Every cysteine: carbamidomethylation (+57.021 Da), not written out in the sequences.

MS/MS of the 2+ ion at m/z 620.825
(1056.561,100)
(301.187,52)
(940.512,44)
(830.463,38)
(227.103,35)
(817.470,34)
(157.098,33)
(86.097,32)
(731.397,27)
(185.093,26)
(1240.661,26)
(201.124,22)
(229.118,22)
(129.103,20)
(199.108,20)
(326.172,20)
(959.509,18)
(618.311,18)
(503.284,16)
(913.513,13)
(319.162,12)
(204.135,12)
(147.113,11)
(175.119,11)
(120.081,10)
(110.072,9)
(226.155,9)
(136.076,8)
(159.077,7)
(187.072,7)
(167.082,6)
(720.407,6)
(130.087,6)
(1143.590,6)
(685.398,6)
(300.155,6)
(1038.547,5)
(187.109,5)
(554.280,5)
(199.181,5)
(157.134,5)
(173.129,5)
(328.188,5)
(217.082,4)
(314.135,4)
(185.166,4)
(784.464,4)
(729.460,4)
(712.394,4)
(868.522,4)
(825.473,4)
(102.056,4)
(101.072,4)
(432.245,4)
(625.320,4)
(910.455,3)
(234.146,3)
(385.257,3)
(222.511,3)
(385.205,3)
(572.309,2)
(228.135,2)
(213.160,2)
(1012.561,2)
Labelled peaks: 1056.561 [y10], 830.463 [y8], 227.103 [internal PE], 157.098 [a2], 86.097 [immonium L/I], 731.397 [y7], 185.093 [b2], 201.124 [internal EV-CO], 229.118 [internal EV], 129.103 [y1-H2O], 199.108 [internal PE-CO], 326.172 [internal PEV], 959.509 [y9], 618.311 [y6], 503.284 [y5], 319.162 [y3], 147.113 [y1], 159.077 [internal DA-CO], 187.072 [internal DA], 167.082 [b2-H2O], 130.087 [y1-NH3], 1143.590 [y11], 300.155 [internal IDA], 1038.547 [y10-H2O], 554.280 [internal PEVID], 328.188 [internal VID], 314.135 [internal SPE], 185.166 [internal VI-CO], 102.056 [immonium E], 432.245 [y4], 625.320 [internal PEVIDA], 213.160 [internal VI]
Proposed sequence: PSPEVIDALGDK
Confidence: near certain
Modified residues: none; Calculated mass: 1239.6347 Da; Share of listed intensity explained: 64%; Protein: Pyruvate carboxylase (SMACR_05967, A0A8S8ZUM7); Organism: Sordaria macrospora; Precursor neutral mass: 1239.635 Da; Cleavage: one end was not made by the enzyme; Order not fixed by the main ion series: G10-D11

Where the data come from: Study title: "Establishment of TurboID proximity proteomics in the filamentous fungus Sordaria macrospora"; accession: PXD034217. Organism of origin: Sordaria macrospora. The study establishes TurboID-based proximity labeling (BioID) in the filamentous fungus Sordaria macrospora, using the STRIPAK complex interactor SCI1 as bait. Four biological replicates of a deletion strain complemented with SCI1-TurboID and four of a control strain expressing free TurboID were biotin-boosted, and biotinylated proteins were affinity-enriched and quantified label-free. Sample conditions: material: mycelium; medium: Sordaria Westergaard's medium with 50 nM biotin and 40 mg/L arginine; time: 4 days growth; treatment: biotin boost 10 µM, 30 min; extract: biotin affinity purification (Strep-Tactin). The sample was digested using trypsin. MS used: Q Exactive HF. Multiply charged fragments may be listed at their singly charged m/z, since the data were charge-deconvoluted.